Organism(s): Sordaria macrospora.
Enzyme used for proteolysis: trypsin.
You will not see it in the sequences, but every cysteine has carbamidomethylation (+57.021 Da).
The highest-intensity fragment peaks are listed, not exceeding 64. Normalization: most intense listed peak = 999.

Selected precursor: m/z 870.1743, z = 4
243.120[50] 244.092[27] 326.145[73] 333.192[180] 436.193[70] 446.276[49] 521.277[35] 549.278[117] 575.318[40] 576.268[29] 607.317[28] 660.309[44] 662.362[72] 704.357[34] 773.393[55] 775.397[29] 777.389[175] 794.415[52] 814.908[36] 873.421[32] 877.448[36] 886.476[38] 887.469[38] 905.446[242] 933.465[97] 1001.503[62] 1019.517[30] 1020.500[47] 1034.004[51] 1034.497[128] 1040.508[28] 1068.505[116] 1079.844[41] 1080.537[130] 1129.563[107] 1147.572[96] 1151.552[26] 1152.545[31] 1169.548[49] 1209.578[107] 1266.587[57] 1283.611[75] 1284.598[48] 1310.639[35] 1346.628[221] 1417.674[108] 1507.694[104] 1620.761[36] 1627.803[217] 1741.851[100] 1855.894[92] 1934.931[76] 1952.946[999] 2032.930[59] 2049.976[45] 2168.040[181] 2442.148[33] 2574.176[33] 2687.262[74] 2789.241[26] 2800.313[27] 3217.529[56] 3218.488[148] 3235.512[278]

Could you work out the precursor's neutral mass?
Evaluating 4 × (m/z − 1.00728) gives 3476.668 Da.

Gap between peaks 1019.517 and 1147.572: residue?
Observed difference: 128.055. Matching residue: glutamine (Q). Residue mass: 128.059.

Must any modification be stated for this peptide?
The answer is no.

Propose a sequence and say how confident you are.
EIPNSHILDQYTNPNNPLAHEFGTAEEIWK
Est. probability: 0.99
Next best: none

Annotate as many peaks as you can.
int. DQ 244.092 | int. NPN 326.145 | y2 333.192 | int. PNSH 436.193 | y3 446.276 | int. PNSHI 549.278 | y4 575.318 | int. PNNPLA 607.317 | b6-18 660.309 | int. PNSHIL 662.362 | y5 704.357 | b7-18 773.393 | y6 775.397 | b8-18 886.476 | b8-17 887.469 | y8 933.465 | b9-18 1001.503 | b9 1019.517 | y18^2 1034.004 | y9 1080.537 | b10-18 1129.563 | b10 1147.572 | y10 1209.578 | b11 1310.639 | y11 1346.628 | y12 1417.674 | y14 1627.803 | y15 1741.851 | y16 1855.894 | y17-18 1934.931 | y17 1952.946 | y18-17 2049.976 | y19 2168.040 | y21-17 2442.148 | y22 2574.176 | y23 2687.262 | y28-18 3217.529 | y28-17 3218.488 | y28 3235.512

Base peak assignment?
The ion observed at m/z 1952.946 is y17. It represents the last 17 residues (PNNPLAHEFGTAEEIWK), charge 1+.

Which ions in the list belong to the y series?
y2, y3, y4, y5, y6, y8, y9, y10, y11, y12, y14, y15, y16, y17, y18, y19, y22, y23 and y28.

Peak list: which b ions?
b9, b10 and b11.